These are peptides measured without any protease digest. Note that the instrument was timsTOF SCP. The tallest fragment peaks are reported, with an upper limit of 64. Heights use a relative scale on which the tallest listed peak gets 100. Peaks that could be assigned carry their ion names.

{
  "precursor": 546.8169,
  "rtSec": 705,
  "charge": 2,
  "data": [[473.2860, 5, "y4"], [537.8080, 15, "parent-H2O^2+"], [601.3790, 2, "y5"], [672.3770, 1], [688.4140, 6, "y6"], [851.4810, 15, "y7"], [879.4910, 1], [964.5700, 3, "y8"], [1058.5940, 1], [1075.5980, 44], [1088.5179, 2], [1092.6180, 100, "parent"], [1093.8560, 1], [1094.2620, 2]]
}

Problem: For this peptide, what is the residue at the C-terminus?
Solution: Arginine, symbol R.

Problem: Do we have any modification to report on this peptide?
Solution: No, nothing to report.

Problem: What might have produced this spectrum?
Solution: QLYSKAVQR (very high)

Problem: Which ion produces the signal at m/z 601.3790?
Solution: What appears at m/z 601.3790 is y5, namely the last 5 residues (KAVQR), charge 1+.

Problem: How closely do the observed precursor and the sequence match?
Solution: Compared with the calculated m/z (546.8116), the error amounts to +9.6 ppm.